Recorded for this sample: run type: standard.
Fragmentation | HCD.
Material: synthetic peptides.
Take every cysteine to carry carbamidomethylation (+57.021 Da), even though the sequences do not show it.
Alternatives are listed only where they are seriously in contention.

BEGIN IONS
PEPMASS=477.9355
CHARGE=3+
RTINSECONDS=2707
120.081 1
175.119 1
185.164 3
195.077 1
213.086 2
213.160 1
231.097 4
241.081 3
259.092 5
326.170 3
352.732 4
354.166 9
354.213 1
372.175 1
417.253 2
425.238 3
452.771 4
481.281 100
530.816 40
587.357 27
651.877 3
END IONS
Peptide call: EELVGAELRLFR, 0.99
PTMs: none
Monoisotopic mass: 1430.7882 Da
Matched intensity: 96%
Backbone bonds with an ion: 8 of 11
Precursor neutral mass: 1430.785 Da
Order not fixed by the main ion series: L8-F11
Ion assignments: immonium F at 120.081; y1 at 175.119; int. LV-CO at 185.164; int. LV at 213.160; a2 at 231.097; b2-H2O at 241.081; b2 at 259.092; y5++ at 352.732; b3-H2O at 354.166; y9+++ at 354.213; b3 at 372.175; y6++ at 417.253; y7++ at 452.771; y8++ at 481.281; y9++ at 530.816; y10++ at 587.357; y11++ at 651.877